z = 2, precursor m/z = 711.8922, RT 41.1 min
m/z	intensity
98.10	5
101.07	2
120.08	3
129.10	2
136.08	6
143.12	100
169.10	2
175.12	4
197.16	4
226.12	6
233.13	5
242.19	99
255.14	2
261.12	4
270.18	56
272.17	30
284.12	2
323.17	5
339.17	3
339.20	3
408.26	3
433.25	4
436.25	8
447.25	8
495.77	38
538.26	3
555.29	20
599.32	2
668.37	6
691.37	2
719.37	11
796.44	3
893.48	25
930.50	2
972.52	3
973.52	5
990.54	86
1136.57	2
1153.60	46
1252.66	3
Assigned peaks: 101.07: imm(Q); 136.08: imm(Y); 143.12: a1; 175.12: y1; 226.12: int(PQ); 233.13: int(YP-CO); 242.19: a2; 255.14: y2-NH3; 261.12: int(YP); 270.18: b2; 272.17: y2; 284.12: int(PGE); 323.17: int(PPQ); 339.20: int(PQL); 433.25: b3; 436.25: int(PPQL); 447.25: y8++; 495.77: y9++; 538.26: y5-NH3; 555.29: y5; 668.37: y6; 796.44: y7; 893.48: y8; 972.52: y9-H2O; 973.52: y9-NH3; 990.54: y9; 1136.57: y10-NH3; 1153.60: y10; 1252.66: y11
Best candidate: (cam)-IVYPPQLPGEPR (moderate, 80%) or something unlisted (very weak, 20%)
Precursor neutral mass: 1421.770 Da

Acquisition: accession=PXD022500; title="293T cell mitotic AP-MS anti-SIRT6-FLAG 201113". Organism(s): Homo sapiens. The digestion used trypsin. Recorded with HCD fragmentation (instrument: Q Exactive HF).